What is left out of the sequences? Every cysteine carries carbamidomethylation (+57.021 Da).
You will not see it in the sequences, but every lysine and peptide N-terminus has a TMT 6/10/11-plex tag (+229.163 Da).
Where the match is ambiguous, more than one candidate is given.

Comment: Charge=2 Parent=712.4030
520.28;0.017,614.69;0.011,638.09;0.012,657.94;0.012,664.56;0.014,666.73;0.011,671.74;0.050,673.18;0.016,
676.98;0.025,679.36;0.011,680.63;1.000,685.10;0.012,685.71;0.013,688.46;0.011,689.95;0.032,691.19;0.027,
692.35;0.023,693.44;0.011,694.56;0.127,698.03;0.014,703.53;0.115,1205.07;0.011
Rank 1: NM[Oxidation]QLTAGSK
ID confidence: 90%
Molecular formula: C54[13C]8H108N14[15N]2O19S; Calculated monoisotopic mass: 1422.7906 Da; Precursor error: +0.6 ppm; Share of listed intensity explained: 7%; Cleavages seen: 0 of 8; From protein: Pre-mRNA-splicing factor SPF27 (BCAS2, O75934); Residues: 169-177; Species: Homo sapiens; Neutral mass: 1422.791 Da
Annotated peaks:
520.28;0.017 ?,614.69;0.011 ?,638.09;0.012 ?,657.94;0.012 ?,664.56;0.014 ?,666.73;0.011 ?,671.74;0.050 ?,673.18;0.016 ?,
676.98;0.025 ?,679.36;0.011 ?,680.63;1.000 ?,685.10;0.012 ?,685.71;0.013 ?,688.46;0.011 ?,689.95;0.032 ?,691.19;0.027 ?,
692.35;0.023 ?,693.44;0.011 ?,694.56;0.127 ?,698.03;0.014 ?,703.53;0.115 parent-H2O++,1205.07;0.011 ?

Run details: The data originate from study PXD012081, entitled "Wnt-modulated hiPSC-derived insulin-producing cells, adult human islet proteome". Sample species: Homo sapiens. Experimental condition: run type: fraction series; material: hiPSC-derived pancreatic endocrine cells and adult pancreatic islets (mixed in TMT pool); extract: basic pH reversed-phase peptide fraction. enzyme=trypsin. Measured on Orbitrap Fusion (CID). Fragments were measured at unit resolution, so match them within 0.5 m/z.